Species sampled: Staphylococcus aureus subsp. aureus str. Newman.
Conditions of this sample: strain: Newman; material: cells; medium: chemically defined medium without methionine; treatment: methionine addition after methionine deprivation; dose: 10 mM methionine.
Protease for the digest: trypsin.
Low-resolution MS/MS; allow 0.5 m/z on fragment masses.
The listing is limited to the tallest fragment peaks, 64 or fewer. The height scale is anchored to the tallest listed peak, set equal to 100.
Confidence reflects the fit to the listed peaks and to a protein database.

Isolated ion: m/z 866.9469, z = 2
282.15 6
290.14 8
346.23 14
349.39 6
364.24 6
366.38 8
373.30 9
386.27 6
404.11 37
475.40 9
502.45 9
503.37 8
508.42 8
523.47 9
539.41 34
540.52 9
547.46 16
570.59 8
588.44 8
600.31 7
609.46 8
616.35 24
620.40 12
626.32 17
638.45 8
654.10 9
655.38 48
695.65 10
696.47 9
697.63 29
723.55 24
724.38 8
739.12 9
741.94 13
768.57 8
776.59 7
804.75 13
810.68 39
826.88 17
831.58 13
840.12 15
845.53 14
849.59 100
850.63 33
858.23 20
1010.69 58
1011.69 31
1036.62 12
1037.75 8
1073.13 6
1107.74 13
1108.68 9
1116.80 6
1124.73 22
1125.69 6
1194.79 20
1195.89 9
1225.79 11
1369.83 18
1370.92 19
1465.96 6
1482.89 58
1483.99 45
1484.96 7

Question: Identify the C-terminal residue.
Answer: It is arginine (R).

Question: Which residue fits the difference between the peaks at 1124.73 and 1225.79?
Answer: They sit 101.06 apart, and that matches threonine (T) (residue mass 101.05).

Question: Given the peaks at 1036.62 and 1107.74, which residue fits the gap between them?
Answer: Gap of 71.12 observed, consistent with residue mass 71.04 for alanine (A).

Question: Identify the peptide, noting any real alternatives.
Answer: {"HIIGSTNPSEASPGSIR(+10)": "99%"}

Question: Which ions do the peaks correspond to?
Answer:
539.41 y5
697.63 y7 +AS
1010.69 y10 +PSE
1124.73 y11 +N
1225.79 y12 +T
1369.83 y14 +GS
1482.89 y15 +I
741.94 y15++
508.42 b5
609.46 b6 +T
723.55 b7 +N
1036.62 b10 +PSE
1107.74 b11 +A
1194.79 b12 +S
1465.96 y15-NH3
858.23 parent-H2O++
540.52 y5 isotope
724.38 b7 isotope
1011.69 y10 isotope
1037.75 b10 isotope
1108.68 b11 isotope
1125.69 y11 isotope
1195.89 b12 isotope
1370.92 y14 isotope
1483.99 y15 isotope

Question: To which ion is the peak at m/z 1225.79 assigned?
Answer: At m/z 1225.79 the ion is y12, which denotes the last 12 residues (TNPSEASPGSIR), charge 1+.